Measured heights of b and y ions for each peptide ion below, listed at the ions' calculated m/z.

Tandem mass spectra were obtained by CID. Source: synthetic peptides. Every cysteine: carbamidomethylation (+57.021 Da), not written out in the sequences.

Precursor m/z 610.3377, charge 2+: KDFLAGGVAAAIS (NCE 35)
219.134 (8) y2
244.129 (1) b2
290.171 (2) y3
345.184 (1) b7^2
361.208 (2) y4
391.198 (2) b3
430.237 (1) b9^2
432.245 (6) y5
465.756 (7) b10^2
501.274 (55) b11^2
504.282 (14) b4
531.314 (3) y6
557.816 (100) b12^2
575.319 (22) b5
588.335 (5) y7
632.340 (4) b6
645.357 (6) y8
689.362 (5) b7
716.394 (6) y9
788.430 (17) b8
829.478 (3) y10
859.467 (9) b9
930.504 (14) b10
976.546 (1) y11
1001.541 (71) b11
1091.573 (2) y12
1114.625 (2) b12

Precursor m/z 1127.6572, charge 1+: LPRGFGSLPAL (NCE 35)
367.245 (3) b3
413.276 (3) y4
424.267 (1) b4
500.308 (1) y5
557.329 (3) y6
571.335 (1) b5
628.357 (2) b6
704.398 (1) y7
715.389 (6) b7
761.419 (2) y8
828.473 (19) b8
917.520 (92) y9
925.525 (3) b9
996.562 (24) b10
1014.573 (100) y10

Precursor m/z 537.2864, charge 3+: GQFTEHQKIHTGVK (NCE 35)
147.113 (1) y1
152.105 (1) y3^2
186.087 (7) b2
202.629 (1) y4^2
246.181 (1) y2
271.158 (1) y5^2
303.203 (1) y3
327.700 (1) y6^2
333.156 (2) b3
350.656 (1) b6^2
391.748 (1) y7^2
404.250 (2) y4
434.203 (1) b4
455.777 (2) y8^2
478.733 (1) b8^2
524.307 (5) y9^2
535.275 (1) b9^2
541.309 (1) y5
563.246 (1) b5
588.828 (2) y10^2
603.804 (2) b10^2
639.352 (27) y11^2
654.328 (3) b11^2
654.393 (3) y6
682.839 (2) b12^2
700.305 (1) b6
712.886 (100) y12^2
732.373 (8) b13^2
776.915 (1) y13^2
782.488 (1) y7
828.363 (1) b7
910.547 (1) y8
956.458 (1) b8
1047.606 (1) y9
1069.542 (1) b9
1307.649 (1) b11

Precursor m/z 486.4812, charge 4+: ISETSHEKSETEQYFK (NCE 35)
147.113 (11) y1
201.123 (63) b2
229.126 (12) y3^2
293.155 (4) y4^2
294.181 (14) y2
328.156 (16) b6^2
330.166 (8) b3
357.676 (11) y5^2
376.844 (7) b10^3
387.193 (9) y9^3
392.677 (6) b7^2
408.200 (22) y6^2
410.526 (19) b11^3
430.207 (22) y10^3
431.214 (8) b4
453.541 (100) b12^3
457.245 (57) y3
496.227 (20) b13^3
500.241 (7) b9^2
516.238 (11) y8^2
518.246 (5) b5
538.586 (76) y13^3
580.285 (30) y9^2
585.303 (88) y4
599.604 (22) b15^3
610.611 (42) y15^3
644.806 (41) y10^2
655.305 (3) b6
679.807 (15) b12^2
713.336 (27) y11^2
714.346 (22) y5
743.836 (13) b13^2
756.852 (10) y12^2
784.347 (3) b7
807.376 (90) y13^2
815.393 (28) y6
871.897 (1) y14^2
944.436 (5) y7
999.474 (1) b9
1031.468 (6) y8
1288.606 (1) y10
1358.607 (1) b12

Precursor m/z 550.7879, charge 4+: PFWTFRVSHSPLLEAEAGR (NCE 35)
175.119 (4) y1
216.614 (2) y4^2
232.140 (10) y2
245.128 (7) b2
252.132 (10) y5^2
303.178 (28) y3
316.654 (2) y6^2
373.196 (13) y7^2
418.216 (6) b6^2
429.738 (4) y8^2
431.208 (6) b3
432.220 (40) y4
448.228 (9) b11^3
467.750 (8) b7^2
478.264 (24) y9^2
485.923 (80) b12^3
503.257 (62) y5
507.943 (22) y14^3
511.266 (8) b8^2
523.617 (86) b13^3
532.255 (93) b4
579.796 (13) b9^2
590.309 (52) y11^2
590.310 (52) b15^3
590.648 (52) y16^3
623.312 (25) b10^2
632.300 (40) y6
633.325 (40) b16^3
633.826 (40) y12^2
652.674 (34) y17^3
671.838 (9) b11^2
676.011 (17) b18^3
679.324 (9) b5
683.360 (5) y13^2
701.697 (21) y18^3
728.380 (100) b12^2
745.384 (21) y7
761.410 (8) y14^2
835.425 (2) b6
858.468 (6) y8
884.962 (16) b15^2
885.468 (16) y16^2
934.493 (1) b7
949.483 (6) b16^2
955.521 (3) y9
978.508 (1) y17^2
985.002 (1) b17^2
1013.513 (1) b18^2
1042.553 (1) y10
1052.042 (1) y18^2
1158.584 (1) b9
1179.612 (1) y11
1245.616 (1) b10

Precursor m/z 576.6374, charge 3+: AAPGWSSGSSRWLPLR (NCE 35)
240.134 (1) b3
288.203 (1) y2
297.156 (2) b4
385.256 (4) y3
420.764 (1) y6^2
464.280 (5) y7^2
483.235 (10) b5
498.340 (4) y4
522.747 (8) b11^2
536.307 (3) y9^2
570.267 (12) b6
615.786 (4) b12^2
623.339 (32) y11^2
657.299 (1) b7
672.328 (6) b13^2
684.419 (6) y5
714.321 (1) b8
716.378 (11) y12^2
720.855 (3) b14^2
744.889 (15) y13^2
777.397 (1) b15^2
793.415 (100) y14^2
801.353 (1) b9
828.934 (1) y15^2
840.520 (1) y6
888.385 (1) b10
927.552 (2) y7
1044.486 (1) b11

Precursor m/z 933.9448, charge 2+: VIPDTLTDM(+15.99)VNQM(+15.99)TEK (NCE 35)
276.155 (1) y2
310.213 (1) b3
377.203 (1) y3
425.239 (1) b4
524.238 (1) y4
526.287 (1) b5
564.239 (1) y9^2
614.763 (1) y10^2
639.371 (2) b6
652.297 (2) y5
671.305 (1) y11^2
721.829 (1) y12^2
740.419 (1) b7
766.340 (6) y6
827.869 (100) y14^2
855.446 (1) b8
865.408 (2) y7
884.411 (1) y15^2
1002.481 (1) b9
1012.444 (3) y8
1101.550 (3) b10
1127.471 (5) y9
1215.593 (1) b11
1228.518 (6) y10
1341.603 (2) y11
1343.651 (1) b12
1442.650 (1) y12
1490.687 (1) b13
1557.677 (1) y13
1591.734 (1) b14
1654.730 (2) y14
1720.777 (1) b15

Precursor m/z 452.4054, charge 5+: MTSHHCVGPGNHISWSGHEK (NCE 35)
147.113 (1) y1
157.417 (1) y4^3
186.427 (1) y5^3
207.111 (1) y3^2
229.097 (1) b4^2
233.095 (4) b2
248.454 (1) y6^3
252.097 (1) b6^3
276.155 (2) y2
279.138 (2) y5^2
285.120 (1) b7^3
297.626 (3) b5^2
304.127 (1) b8^3
315.159 (1) y8^3
320.127 (1) b3
360.846 (3) y9^3
372.177 (1) y6^2
377.642 (2) b6^2
398.860 (1) y10^3
413.214 (4) y3
415.693 (12) y7^2
427.176 (5) b7^2
439.185 (15) b12^3
457.186 (1) b4
469.225 (6) y13^3
470.236 (5) y4
472.235 (5) y8^2
476.880 (4) b13^3
502.248 (1) y14^3
504.213 (1) b9^2
505.891 (2) b14^3
532.724 (100) b10^2
540.765 (2) y9^2
555.591 (4) y15^3
557.268 (5) y5
567.917 (1) b15^3
589.745 (5) b11^2
594.245 (3) b5
597.786 (2) y10^2
601.278 (3) y16^3
615.935 (1) b17^3
626.297 (2) y11^2
646.964 (3) y17^3
658.275 (6) b12^2
674.823 (5) y12^2
703.334 (7) y13^2
709.657 (1) y19^3
714.817 (1) b13^2
743.347 (3) y6
752.868 (1) y14^2
754.276 (1) b6
758.333 (1) b14^2
830.379 (10) y7
832.884 (1) y15^2
853.344 (1) b7
894.888 (1) b16^2
901.413 (1) y16^2
910.366 (1) b8
923.399 (1) b17^2
943.463 (1) y8
1080.522 (1) y9

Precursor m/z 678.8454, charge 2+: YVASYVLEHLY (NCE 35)
263.139 (32) b2
295.165 (12) y2
334.176 (11) b3
337.679 (1) y5^2
387.213 (1) y6^2
421.208 (7) b4
432.224 (36) y3
468.745 (4) y7^2
512.261 (1) y8^2
531.766 (44) b9^2
547.779 (6) y9^2
561.267 (28) y4
584.271 (14) b5
588.308 (10) b10^2
597.314 (4) y10^2
674.351 (1) y5
683.340 (2) b6
773.419 (43) y6
796.424 (11) b7
925.467 (12) b8
936.483 (23) y7
1023.515 (29) y8
1062.526 (42) b9
1094.552 (100) y9
1175.609 (22) b10
1193.620 (2) y10

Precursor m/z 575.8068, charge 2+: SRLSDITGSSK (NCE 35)
234.145 (10) y2
240.127 (1) y5^2
244.140 (6) b2
280.145 (1) b5^2
321.177 (6) y3
336.687 (1) b6^2
354.182 (1) y7^2
357.224 (2) b3
378.198 (16) y4
387.211 (2) b7^2
397.698 (1) y8^2
415.722 (2) b8^2
444.257 (4) b4
454.240 (1) y9^2
459.238 (1) b9^2
479.246 (20) y5
502.754 (1) b10^2
532.291 (2) y10^2
559.283 (100) b5
592.330 (64) y6
672.367 (21) b6
707.357 (4) y7
773.415 (18) b7
794.389 (10) y8
830.437 (16) b8
907.473 (17) y9
917.469 (24) b9
1004.501 (29) b10